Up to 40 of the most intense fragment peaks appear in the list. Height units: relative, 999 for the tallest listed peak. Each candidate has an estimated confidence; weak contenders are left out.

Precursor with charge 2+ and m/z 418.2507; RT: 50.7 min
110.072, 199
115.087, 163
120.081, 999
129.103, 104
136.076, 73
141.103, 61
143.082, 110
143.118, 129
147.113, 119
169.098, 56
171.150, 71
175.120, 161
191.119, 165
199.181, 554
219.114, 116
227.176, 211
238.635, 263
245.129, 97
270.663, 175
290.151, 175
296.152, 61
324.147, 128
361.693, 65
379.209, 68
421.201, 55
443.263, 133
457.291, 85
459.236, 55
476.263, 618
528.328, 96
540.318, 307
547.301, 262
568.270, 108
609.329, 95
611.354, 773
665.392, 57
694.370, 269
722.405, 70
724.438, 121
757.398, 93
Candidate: LLEGYLK
Posterior probability: 0.90
PTMs: none | Molecular formula: C40H66N8O11 | Theoretical neutral mass: 834.4851 Da | Share of listed intensity explained: 16% | Bonds covered: 3 of 6 | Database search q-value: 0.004 | From protein: Cilia- and flagella-associated protein 36 (CFAP36, Q96G28) | Measured neutral mass: 834.487 Da | Order taken from the database: E3-L6
Peaks accounted for: a2+ (199.18) | b2+ (227.18) | y1+ (147.11) | y1-H2O+ (129.10) | y5+ (609.33) | Y immonium (136.08) | y6+ (722.41)
Further peaks fit a co-eluting peptide: HWPFM[+15.9949]VVNDAGRPK (4+), giving b2+ (324.15) | b3+ (421.20) | y4+ (457.29) | y5+ (528.33) | b4+ (568.27) | y7+ (757.40)

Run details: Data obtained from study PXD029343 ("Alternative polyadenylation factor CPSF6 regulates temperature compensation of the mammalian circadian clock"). The analysed material came from Homo sapiens. Experimental condition: strain: U-2 OS; material: cells. The protease here was trypsin. The instrument was Q Exactive HF, and the fragmentation method was HCD.